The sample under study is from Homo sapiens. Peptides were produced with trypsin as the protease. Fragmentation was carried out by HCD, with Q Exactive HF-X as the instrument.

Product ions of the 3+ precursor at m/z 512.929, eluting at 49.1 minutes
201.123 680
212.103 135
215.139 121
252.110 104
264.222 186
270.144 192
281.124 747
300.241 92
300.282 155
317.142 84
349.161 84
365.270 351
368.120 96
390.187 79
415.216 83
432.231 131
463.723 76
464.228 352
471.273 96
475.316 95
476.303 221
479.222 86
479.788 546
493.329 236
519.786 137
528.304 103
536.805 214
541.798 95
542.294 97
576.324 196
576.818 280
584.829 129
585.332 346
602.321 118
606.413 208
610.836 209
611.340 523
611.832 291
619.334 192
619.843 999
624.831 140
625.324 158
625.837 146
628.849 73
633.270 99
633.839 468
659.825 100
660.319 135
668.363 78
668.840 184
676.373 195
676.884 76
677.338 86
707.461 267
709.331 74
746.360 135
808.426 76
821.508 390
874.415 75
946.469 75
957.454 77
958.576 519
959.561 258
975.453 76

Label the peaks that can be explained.
y2 +LK[+4.0251] at 264.22; y3 +T at 365.27; y4 +Q at 493.33; y5 +L at 606.41; y6 +T at 707.46; y7 +N at 821.51; y8 +H at 958.58; y8++ at 479.79; y9++ +N at 536.81; y10++ +P at 585.33; y11++ +S[+79.9663] at 668.84; b2 +SL at 201.12; b3 +S[+79.9663] at 368.12; y4-H2O at 475.32; y4-NH3 at 476.30; y8-NH3++ at 471.27; y10-H2O++ at 576.32; y10-NH3++ at 576.82; y11-H3PO4++ at 619.84; y11-H2O++ at 659.83; y11-NH3++ at 660.32; b3-H3PO4 at 270.14; b9-H3PO4 at 946.47; PN internal at 212.10; TL internal at 215.14; NH internal at 252.11; PNH internal at 349.16; PNHNTL internal at 677.34

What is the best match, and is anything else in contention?
SLS[+79.9663]PNHNTLQTLK[+4.0251], 98%

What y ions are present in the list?
y2, y3, y4, y5, y6, y7, y8, y9, y10 and y11.

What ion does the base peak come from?
m/z 619.843: y11-H3PO4++, the last 11 residues (SPNHNTLQTLK), charge 2+ after loss of phosphoric acid.

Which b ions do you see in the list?
b2 and b3.